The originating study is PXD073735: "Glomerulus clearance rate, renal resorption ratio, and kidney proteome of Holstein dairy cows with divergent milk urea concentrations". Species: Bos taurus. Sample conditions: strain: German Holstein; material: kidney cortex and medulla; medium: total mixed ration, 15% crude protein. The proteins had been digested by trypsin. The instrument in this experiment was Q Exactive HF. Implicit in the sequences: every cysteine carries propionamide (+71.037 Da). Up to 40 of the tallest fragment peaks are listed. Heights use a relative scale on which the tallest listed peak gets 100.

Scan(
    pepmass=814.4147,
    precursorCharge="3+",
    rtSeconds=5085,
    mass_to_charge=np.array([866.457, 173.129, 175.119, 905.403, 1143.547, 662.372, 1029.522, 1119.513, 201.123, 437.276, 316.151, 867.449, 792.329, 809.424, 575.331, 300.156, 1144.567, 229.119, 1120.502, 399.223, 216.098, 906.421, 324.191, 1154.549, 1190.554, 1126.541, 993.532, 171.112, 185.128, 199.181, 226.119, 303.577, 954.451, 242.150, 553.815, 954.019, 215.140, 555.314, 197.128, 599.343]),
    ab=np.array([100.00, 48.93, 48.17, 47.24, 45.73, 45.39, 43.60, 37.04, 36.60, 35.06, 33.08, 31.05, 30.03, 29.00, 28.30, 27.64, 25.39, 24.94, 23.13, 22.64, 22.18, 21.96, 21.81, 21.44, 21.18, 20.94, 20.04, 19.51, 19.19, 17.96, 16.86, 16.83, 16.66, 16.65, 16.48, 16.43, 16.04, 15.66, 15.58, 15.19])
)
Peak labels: {"y1 +R": 175.119, "y5": 575.331, "y6 +S": 662.372, "y7 +F": 809.424, "y8 +G": 866.457, "y9 +Y": 1029.522, "y10 +N": 1143.547, "b2 +TV": 201.123, "b3 +D": 316.151, "b6 +IGI": 599.343, "y10-17": 1126.541, "a2": 173.129, "int. IG": 171.112, "int. AL": 185.128, "int. DI": 229.119, "int. DAL": 300.156, "int. DIGI": 399.223}
Match: TVDIGIVTAEDALNYGFSGVMLR
Estimated confidence: 0.90
Modified residues: none | Mass error: -3.5 ppm | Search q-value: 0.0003 | Protein: NADH dehydrogenase [ubiquinone] iron-sulfur protein 2, mitochondrial (NDUFS2, P17694) | Protein positions: 272-294 | Observed mass: 2440.222 Da | Residues whose order the peaks leave open: T1-V2, I4-I6, V7-L13, G19-L22